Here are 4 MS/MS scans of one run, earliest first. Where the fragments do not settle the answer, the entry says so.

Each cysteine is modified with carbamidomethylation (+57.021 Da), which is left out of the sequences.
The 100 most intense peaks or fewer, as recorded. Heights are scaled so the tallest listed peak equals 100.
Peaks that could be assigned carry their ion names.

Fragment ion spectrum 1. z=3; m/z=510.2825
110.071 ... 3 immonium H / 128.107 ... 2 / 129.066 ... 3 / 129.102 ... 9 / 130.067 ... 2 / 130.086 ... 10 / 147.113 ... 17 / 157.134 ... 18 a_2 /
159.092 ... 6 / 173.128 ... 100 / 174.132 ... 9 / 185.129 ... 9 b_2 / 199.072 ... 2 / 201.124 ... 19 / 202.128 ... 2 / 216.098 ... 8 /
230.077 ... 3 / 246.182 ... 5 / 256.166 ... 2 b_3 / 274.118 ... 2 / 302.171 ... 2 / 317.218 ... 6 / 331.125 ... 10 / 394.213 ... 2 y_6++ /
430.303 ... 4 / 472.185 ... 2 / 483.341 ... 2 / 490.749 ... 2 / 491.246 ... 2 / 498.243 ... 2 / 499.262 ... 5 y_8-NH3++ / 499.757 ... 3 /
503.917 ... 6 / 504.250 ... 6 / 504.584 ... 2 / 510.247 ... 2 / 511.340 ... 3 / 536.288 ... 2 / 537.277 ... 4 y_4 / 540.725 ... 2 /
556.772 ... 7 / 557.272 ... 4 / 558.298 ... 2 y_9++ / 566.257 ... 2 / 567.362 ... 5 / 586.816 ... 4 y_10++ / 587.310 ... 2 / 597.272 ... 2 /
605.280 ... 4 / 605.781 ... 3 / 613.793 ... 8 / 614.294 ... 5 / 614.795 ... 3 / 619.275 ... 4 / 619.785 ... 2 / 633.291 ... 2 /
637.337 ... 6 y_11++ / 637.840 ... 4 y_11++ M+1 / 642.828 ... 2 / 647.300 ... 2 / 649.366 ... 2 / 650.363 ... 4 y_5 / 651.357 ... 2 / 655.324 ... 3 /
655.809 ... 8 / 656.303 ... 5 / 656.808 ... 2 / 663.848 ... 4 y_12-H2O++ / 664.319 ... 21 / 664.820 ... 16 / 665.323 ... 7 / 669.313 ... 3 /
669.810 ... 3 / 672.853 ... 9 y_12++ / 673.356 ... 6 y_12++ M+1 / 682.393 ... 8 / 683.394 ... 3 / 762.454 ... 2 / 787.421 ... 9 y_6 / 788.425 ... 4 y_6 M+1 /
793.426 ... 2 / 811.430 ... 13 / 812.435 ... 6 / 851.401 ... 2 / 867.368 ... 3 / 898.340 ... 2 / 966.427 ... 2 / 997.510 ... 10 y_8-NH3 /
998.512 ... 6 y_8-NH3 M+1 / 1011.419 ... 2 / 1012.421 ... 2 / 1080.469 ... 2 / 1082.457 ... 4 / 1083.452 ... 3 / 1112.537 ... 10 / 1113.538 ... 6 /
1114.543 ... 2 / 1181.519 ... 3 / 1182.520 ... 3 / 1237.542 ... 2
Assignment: ALATGTNIHLFNTR
Estimated probability: 0.99
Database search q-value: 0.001; From protein: Transducin beta-like protein 2 (Tbl2, Q9R099); Position in protein: 342-355; Cleavage: one end was not made by the enzyme; Order not fixed by the main ion series: A1-L2, T6-I8, F11-R14

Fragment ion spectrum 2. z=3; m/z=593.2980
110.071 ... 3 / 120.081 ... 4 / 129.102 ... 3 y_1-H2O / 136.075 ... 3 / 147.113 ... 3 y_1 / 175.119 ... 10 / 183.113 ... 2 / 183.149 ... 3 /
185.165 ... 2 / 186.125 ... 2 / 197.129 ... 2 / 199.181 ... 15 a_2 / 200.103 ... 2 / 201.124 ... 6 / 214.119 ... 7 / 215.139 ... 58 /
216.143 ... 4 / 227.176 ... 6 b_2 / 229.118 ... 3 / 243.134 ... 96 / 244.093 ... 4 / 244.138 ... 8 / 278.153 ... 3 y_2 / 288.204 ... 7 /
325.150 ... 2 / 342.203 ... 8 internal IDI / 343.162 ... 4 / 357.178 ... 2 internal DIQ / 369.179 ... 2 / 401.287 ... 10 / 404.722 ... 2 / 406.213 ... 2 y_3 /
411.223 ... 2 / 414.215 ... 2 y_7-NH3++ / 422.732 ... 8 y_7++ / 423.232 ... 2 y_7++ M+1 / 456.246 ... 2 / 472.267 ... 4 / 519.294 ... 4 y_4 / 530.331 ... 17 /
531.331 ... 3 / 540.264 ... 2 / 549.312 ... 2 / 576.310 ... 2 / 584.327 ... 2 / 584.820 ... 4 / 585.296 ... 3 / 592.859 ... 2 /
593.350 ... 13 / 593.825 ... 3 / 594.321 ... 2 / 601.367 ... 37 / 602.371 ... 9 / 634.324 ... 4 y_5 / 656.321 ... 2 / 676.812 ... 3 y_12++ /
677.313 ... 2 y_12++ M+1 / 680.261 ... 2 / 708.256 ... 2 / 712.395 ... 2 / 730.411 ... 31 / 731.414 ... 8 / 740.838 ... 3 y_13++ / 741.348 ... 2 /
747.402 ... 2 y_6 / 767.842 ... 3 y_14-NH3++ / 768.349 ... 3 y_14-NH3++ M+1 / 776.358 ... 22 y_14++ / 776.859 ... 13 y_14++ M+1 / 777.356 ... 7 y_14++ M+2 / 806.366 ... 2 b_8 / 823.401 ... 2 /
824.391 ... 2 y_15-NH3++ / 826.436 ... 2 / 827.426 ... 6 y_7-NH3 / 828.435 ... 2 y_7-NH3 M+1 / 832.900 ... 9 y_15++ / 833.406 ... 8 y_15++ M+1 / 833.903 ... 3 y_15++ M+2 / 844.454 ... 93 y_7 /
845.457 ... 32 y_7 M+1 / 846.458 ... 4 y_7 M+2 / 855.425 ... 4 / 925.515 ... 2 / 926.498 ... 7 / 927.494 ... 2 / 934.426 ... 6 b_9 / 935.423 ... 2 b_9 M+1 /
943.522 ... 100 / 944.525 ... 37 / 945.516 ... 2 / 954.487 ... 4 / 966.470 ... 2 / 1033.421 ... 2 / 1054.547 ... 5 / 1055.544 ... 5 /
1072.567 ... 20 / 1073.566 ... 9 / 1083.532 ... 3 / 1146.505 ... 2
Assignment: ILAQDGEGQPIDIQMK with a sodium ion in place of a proton (+21.982 Da) (unlocalised)
Estimated probability: 0.90
From protein: Filamin-B (Flnb, Q80X90); Position in protein: 682-697

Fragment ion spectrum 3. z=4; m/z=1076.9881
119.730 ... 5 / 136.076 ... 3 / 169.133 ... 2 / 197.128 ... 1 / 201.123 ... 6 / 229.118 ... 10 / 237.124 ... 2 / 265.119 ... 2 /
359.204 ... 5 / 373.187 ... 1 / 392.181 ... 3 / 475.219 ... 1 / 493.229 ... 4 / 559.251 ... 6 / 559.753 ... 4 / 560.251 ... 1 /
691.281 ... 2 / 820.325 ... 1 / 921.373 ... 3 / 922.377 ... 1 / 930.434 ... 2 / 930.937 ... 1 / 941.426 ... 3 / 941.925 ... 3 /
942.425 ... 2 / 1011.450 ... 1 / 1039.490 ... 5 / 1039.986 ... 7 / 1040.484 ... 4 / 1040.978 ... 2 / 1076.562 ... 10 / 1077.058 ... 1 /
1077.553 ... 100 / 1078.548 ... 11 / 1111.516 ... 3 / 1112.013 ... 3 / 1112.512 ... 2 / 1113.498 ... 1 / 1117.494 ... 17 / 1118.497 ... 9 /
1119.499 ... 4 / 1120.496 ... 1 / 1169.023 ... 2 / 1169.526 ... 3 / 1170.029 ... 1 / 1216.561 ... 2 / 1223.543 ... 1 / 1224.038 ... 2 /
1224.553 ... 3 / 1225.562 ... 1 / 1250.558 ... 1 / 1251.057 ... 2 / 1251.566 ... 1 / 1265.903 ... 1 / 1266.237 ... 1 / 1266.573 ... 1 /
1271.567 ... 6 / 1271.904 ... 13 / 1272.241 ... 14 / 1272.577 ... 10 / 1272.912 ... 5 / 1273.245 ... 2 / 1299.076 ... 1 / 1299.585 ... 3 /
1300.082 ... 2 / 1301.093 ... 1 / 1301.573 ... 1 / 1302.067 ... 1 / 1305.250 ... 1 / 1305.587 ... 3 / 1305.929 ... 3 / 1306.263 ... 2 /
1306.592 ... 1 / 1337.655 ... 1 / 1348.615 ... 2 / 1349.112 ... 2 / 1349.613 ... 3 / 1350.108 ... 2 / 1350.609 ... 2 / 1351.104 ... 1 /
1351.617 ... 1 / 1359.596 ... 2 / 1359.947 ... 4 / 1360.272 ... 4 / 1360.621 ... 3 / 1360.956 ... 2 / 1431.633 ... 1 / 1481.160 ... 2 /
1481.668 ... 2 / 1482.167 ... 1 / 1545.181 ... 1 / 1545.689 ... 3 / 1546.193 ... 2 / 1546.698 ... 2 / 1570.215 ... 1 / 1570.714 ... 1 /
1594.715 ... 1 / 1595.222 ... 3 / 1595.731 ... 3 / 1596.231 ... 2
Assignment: unassigned

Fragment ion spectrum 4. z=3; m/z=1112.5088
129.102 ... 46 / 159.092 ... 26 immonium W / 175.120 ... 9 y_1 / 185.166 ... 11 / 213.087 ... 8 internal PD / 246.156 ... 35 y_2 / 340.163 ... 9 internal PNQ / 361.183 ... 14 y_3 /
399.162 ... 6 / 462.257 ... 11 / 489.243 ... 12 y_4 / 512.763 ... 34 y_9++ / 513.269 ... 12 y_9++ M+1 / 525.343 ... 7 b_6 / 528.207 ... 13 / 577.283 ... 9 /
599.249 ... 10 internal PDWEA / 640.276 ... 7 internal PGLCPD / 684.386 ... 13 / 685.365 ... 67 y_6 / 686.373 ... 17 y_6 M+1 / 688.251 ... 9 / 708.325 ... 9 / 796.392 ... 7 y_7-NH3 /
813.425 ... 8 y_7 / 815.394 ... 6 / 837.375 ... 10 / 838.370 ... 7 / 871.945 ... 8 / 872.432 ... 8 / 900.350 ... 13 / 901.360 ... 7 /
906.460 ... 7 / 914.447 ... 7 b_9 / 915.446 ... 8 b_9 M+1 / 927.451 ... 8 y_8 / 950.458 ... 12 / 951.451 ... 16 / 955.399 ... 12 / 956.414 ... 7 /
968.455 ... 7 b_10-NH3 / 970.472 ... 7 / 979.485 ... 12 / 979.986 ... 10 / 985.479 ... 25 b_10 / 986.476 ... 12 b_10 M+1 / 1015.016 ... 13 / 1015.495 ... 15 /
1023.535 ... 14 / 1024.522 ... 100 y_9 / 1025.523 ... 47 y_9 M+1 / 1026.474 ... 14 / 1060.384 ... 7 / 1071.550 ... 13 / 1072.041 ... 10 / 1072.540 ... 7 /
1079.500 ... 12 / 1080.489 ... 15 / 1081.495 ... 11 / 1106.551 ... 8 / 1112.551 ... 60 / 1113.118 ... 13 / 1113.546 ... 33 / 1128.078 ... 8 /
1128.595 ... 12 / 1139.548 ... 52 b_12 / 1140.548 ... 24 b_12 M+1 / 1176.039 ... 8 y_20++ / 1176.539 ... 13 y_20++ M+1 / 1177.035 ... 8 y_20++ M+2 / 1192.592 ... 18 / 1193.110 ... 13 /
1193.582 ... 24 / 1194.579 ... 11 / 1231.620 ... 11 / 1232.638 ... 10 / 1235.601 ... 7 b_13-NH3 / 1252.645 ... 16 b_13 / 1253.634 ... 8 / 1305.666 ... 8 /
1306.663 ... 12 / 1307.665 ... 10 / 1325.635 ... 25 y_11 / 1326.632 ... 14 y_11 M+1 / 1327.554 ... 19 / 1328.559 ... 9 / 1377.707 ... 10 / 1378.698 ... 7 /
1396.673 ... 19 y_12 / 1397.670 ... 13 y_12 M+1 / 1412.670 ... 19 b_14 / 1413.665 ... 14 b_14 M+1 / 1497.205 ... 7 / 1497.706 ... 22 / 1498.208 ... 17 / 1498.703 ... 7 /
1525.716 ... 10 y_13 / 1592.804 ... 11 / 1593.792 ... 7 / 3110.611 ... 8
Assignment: ALGALVDNCAPGLCPDWEAWDPNQPVQN[Deamidated]AR
Estimated probability: 0.99
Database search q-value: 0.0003; From protein: Filamin-C (Flnc, Q8VHX6); Position in protein: 191-220; Order not fixed by the main ion series: A1-V6, D7-C9, P11-G12, P15-W17, W20-D21, P25-V26

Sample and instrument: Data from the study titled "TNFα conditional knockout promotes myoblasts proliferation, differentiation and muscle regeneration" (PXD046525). The sample analysed here came from Mus musculus. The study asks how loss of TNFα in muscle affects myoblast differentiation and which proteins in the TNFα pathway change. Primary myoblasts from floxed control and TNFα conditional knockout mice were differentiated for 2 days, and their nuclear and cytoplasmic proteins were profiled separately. Sample conditions: material: primary myoblasts; genotype: floxed control (Tnf flox); time: 2 days differentiation; extract: nuclear protein fraction. Cleavage enzyme: trypsin. Instrument used: Orbitrap Exploris 480. Fragmentation used: HCD.